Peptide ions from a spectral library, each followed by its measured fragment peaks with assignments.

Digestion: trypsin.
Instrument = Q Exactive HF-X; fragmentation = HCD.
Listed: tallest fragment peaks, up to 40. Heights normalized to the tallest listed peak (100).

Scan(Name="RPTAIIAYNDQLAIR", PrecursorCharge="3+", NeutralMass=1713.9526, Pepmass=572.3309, peakList=[(129.104, 100.0), (886.569, 49.9), (136.077, 45.4, "immonium Y"), (147.115, 33.5), (539.337, 29.4, "b5"), (723.460, 28.8, "b7"), (1014.633, 26.1), (563.361, 25.3), (652.422, 21.7, "b6"), (240.136, 19.5), (829.462, 16.0, "y7"), (239.153, 15.4), (260.200, 15.3), (359.245, 14.8, "y3"), (130.088, 14.1), (997.615, 13.5), (175.121, 12.4, "y1"), (601.398, 12.2), (770.450, 12.1), (785.521, 11.9), (600.391, 11.9, "y5"), (883.537, 11.5), (257.164, 11.0), (715.408, 10.9), (472.330, 10.7, "y4"), (901.472, 10.3), (215.142, 10.3), (562.869, 10.2), (101.073, 9.3, "immonium Q"), (373.285, 9.3), (554.848, 9.1), (502.330, 8.9), (996.625, 8.8), (222.126, 8.7), (120.083, 8.6), (554.354, 8.2), (992.524, 8.2, "y8"), (1029.533, 8.0), (498.814, 7.3), (714.487, 6.8)])
Match confidence: 99%

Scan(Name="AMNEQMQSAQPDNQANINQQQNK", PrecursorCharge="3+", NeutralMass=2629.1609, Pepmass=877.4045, peakList=[(756.373, 100.0, "y13^2"), (759.382, 80.2, "y6"), (986.514, 47.0, "y8"), (1057.554, 41.4, "y9"), (261.159, 26.9, "y2"), (455.195, 25.8, "internal QPDN"), (300.937, 25.3), (574.233, 24.3, "b5"), (872.474, 24.2, "y7"), (747.855, 23.5, "y13-NH3^2"), (1511.745, 21.0, "y13"), (705.278, 20.8, "b6"), (833.325, 20.4, "b7"), (811.402, 18.1, "y14-H2O^2"), (327.131, 18.1, "internal PDN"), (526.234, 17.6, "internal PDNQA"), (780.087, 17.2), (372.149, 16.4), (101.073, 16.4, "immonium Q"), (1119.460, 16.2, "b10"), (753.359, 16.1), (517.280, 15.9, "y4"), (991.403, 14.9, "b9"), (1102.444, 14.8, "b10-NH3"), (389.217, 14.0, "y3"), (762.072, 13.9), (811.891, 13.9, "y14-NH3^2"), (244.095, 13.8, "internal NE"), (557.207, 13.7, "b5-NH3"), (129.103, 13.4, "y1-H2O"), (500.250, 13.3, "y4-NH3"), (344.159, 13.2), (640.276, 13.2, "internal PDNQAN"), (816.305, 12.8, "b7-NH3"), (446.175, 12.8, "b4"), (645.335, 12.4, "y5"), (485.276, 12.4), (1512.716, 12.2), (623.243, 11.8), (742.350, 11.7, "y6-NH3")])
Match confidence: 99%